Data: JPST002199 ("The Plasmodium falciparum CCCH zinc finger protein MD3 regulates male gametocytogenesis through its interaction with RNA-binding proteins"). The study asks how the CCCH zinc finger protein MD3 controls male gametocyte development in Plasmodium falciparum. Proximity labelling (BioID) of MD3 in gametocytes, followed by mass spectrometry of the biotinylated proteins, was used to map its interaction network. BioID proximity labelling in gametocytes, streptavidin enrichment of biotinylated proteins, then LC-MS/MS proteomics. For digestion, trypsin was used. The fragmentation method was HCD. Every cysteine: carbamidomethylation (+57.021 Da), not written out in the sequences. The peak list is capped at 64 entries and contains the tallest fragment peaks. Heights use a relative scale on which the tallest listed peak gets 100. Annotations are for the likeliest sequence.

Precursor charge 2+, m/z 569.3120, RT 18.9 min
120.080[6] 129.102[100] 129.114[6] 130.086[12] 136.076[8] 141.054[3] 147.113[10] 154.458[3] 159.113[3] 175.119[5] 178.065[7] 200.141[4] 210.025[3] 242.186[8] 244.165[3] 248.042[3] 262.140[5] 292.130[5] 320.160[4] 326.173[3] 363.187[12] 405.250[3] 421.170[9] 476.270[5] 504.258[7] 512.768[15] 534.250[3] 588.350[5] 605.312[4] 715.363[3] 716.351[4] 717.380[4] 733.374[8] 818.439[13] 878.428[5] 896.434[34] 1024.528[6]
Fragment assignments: {"y1 +K": 147.113, "y2 +D": 262.140, "y3 +T": 363.187, "y4 +I": 476.270, "y5 +E": 605.312, "y6 +Q": 733.374, "y7 +Y": 896.434, "y8 +K": 1024.528, "y8(2+)": 512.768, "b2 +IK": 242.186, "b3 +Y": 405.250, "y1-H2O": 129.102, "y1-NH3": 130.086, "y6-H2O": 715.363, "y6-NH3": 716.351, "y7-H2O": 878.428, "y8-NH3(2+)": 504.258, "int YQ": 292.130, "int YQE": 421.170, "imm. Y": 136.076}
Top candidate: IKYQEITDK (0.99)
Modifications: none | Calculated mass: 1136.6077 Da | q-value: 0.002